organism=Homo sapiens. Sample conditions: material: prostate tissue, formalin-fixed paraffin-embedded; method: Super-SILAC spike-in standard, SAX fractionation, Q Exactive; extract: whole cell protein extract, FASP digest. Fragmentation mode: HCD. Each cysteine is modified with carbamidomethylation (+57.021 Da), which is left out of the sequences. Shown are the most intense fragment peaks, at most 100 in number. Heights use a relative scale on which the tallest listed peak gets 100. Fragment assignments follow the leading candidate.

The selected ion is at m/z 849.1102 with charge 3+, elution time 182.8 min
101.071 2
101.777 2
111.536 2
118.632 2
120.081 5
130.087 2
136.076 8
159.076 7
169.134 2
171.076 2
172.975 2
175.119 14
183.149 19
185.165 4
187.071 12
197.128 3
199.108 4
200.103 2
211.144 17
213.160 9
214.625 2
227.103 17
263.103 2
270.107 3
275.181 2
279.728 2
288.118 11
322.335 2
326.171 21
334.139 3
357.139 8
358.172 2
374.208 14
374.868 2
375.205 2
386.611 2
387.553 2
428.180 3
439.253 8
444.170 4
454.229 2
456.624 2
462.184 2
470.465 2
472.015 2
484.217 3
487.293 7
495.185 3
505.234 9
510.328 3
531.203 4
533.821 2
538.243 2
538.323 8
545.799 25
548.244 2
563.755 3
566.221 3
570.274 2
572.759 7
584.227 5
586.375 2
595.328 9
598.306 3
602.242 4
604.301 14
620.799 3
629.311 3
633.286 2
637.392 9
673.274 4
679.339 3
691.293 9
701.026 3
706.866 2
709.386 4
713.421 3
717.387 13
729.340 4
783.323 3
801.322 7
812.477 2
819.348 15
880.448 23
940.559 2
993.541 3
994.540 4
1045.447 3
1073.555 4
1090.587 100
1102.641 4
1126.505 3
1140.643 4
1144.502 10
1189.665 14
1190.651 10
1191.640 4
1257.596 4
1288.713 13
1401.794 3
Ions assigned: 175.119 (y1); 505.234 (y4); 604.301 (y5); 717.387 (y6); 880.448 (y7); 993.541 (y8); 1090.587 (y9); 545.799 (y9 2+); 1189.665 (y10); 595.328 (y10 2+); 1288.713 (y11); 1401.794 (y12); 187.071 (b2); 288.118 (b3); 462.184 (b5); 691.293 (b8); 819.348 (b9); 1045.447 (b11); 1144.502 (b12); 1257.596 (b13); 1073.555 (y9-NH3); 270.107 (b3-H2O); 357.139 (b4-H2O); 444.170 (b5-H2O); 531.203 (b6-H2O); 602.242 (b7-H2O); 673.274 (b8-H2O); 801.322 (b9-H2O); 1126.505 (b12-H2O); 159.076 (a2); 169.134 (int VP-CO); 183.149 (int PL-CO); 185.165 (int VI-CO); 197.128 (int VP); 199.108 (int PE-CO); 200.103 (int AQ); 211.144 (int PL); 213.160 (int VI); 227.103 (int PE); 326.171 (int PEV); 358.172 (int SAAQ); 374.208 (int PLY); 439.253 (int PEVI); 454.229 (int QPEV); 487.293 (int PLYL); 538.323 (int PEVIV); 637.392 (int PEVIVV); 101.071 (immonium Q); 136.076 (immonium Y); 994.540 (y8 isotope)
Sequence: DATSSSAAQPEVIVVPLYLVNTDR
Chance of being right: 99%
PTMs: none
Calculated mass: 2544.3071 Da
Explained intensity: 78%
Organism: Homo sapiens
Stretches of unproven order: D1-A2, S6-A8, P10-E11, N21-D23